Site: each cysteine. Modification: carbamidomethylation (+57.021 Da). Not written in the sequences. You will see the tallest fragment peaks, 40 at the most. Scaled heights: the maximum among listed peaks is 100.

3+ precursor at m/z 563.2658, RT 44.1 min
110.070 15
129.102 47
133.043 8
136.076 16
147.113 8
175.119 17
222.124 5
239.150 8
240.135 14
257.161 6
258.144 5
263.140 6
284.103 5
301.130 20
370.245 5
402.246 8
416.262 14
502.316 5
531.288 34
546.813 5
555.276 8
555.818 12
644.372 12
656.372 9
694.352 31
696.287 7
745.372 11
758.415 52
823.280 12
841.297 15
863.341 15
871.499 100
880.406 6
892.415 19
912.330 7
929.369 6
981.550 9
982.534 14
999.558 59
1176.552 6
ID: YHPHGDSSIYDAAVR
ID confidence: 0.90
Close rivals: none
Formula: C74H106N22O24 | Explained intensity: 25% | Backbone bonds with an ion: 5 of 14 | Order not fixed by the main ion series: Y1-H2, P3-I9, A12-V14
Fragment ions: Imm-H = 110.070; Imm-Y = 136.076; y1 = 175.119; y2-NH3 = 257.161; b2 = 301.130; y4 = 416.262; y5 = 531.288; y6 = 694.352; b8-H2O = 863.341

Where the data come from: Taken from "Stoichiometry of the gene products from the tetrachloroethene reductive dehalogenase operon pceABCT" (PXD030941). Enzyme used for proteolysis: trypsin. MS used: Orbitrap Exploris 480.